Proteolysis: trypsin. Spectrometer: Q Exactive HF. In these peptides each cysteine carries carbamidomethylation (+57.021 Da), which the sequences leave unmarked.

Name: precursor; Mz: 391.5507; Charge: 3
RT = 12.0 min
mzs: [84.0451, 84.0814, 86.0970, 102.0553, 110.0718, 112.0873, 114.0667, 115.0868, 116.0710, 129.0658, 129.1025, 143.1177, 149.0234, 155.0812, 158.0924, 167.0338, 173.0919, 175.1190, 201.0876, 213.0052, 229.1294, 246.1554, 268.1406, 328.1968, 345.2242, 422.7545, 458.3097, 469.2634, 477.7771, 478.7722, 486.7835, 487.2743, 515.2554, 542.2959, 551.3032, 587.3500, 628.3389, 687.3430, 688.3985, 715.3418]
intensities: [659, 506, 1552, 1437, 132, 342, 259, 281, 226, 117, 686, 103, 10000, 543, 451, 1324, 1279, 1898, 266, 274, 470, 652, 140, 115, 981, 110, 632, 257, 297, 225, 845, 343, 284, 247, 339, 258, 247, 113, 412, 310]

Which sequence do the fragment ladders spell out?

At charge 3+, a precursor m/z of 391.5507 gives a neutral mass of 1171.630 Da.

Reading from the C-terminal end, the y series starts at water plus a proton (19.018):
y1 175.1190: +156.1012 = R
y2 246.1554: +71.0364 = A
y3 345.2242: +99.0688 = V
y4 458.3097: +113.0855 = L/I
y5 587.3500: +129.0403 = E
y6 688.3985: +101.0485 = T
Taking the last y ion from MH+ leaves 484.24 = residues not identified by this step

b series, read from the N-terminus, starting from a proton (1.007):
b2 201.0876: +200.0803 = maybe A + E; order not shown
b(n) 715.3418: +514.2542 = residues not identified by this step

b 201.0876 plus y 688.3985 differs from the neutral mass plus two protons by 284.16 = maybe Q + R; order not shown

Putting the steps together: [gap 200.0803][gap 284.16]TELVAR. This is not a full sequence. Each L may be isoleucine.

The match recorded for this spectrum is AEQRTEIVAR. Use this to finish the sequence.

200.0803 Da is AE, whose residues add up to 200.080.
284.16 Da is QR, whose residues add up to 284.160.
Its calculated mass is 1171.631 Da, and the precursor gives 1171.630.

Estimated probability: 0.99
Peak assignments:
84.0451  imm E-H2O
86.0970  imm L/I
102.0553  imm E
112.0873  imm R-NH3
158.0924  y1-NH3
173.0919  a2
175.1190  y1
201.0876  b2
229.1294  y2-NH3
246.1554  y2
328.1968  y3-NH3
345.2242  y3
422.7545  y7^2
458.3097  y4
477.7771  y8-H2O^2
486.7835  y8^2
515.2554  internal EQRT
542.2959  y9-H2O^2
551.3032  y9^2
587.3500  y5
687.3430  a6
688.3985  y6
715.3418  b6